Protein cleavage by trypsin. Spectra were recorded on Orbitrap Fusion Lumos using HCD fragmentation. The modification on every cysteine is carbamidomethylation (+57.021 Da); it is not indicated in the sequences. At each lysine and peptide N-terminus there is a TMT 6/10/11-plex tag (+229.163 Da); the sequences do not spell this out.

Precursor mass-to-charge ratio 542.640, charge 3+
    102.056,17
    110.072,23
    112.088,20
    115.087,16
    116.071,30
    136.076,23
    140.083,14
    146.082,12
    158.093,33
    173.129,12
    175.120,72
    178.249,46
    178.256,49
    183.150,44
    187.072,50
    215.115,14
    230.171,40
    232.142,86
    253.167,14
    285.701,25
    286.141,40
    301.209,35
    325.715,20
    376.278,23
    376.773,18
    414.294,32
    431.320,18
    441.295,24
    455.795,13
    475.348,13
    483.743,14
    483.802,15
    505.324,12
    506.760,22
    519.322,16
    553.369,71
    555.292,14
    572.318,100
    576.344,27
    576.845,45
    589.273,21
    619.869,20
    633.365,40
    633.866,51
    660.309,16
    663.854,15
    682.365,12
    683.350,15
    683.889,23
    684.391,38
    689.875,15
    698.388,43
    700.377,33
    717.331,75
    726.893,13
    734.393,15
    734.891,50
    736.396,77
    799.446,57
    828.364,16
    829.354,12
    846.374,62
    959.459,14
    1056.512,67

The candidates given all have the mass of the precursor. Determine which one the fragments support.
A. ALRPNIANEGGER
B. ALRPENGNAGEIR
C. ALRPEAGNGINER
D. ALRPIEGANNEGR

D. Ion types: b and y; matched: 7 for A, 6 for B, 6 for C and 15 for D.

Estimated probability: 99%
Fragment matches:
* 175.120 = y1 +R
* 232.142 = y2 +G
* 589.273 = y5 +NNE
* 660.309 = y6 +A
* 717.331 = y7 +G
* 846.374 = y8 +E
* 959.459 = y9 +I
* 1056.512 = y10 +P
* 301.209 = b1 +A
* 414.294 = b2 +L
* 285.701 = b3^2 +R
* 483.802 = b7^2
* 519.322 = b8^2 +A
* 576.344 = b9^2 +N
* 633.365 = b10^2 +N
* 158.093 = y1-NH3
* 215.115 = y2-NH3
* 828.364 = y8-H2O
* 829.354 = y8-NH3
* 553.369 = b3-NH3
* 325.715 = b4-NH3^2
* 102.056 = Imm-E
* 112.088 = Imm-R-NH3
* 230.171 = whole tag
* 633.866 = b10^2 13C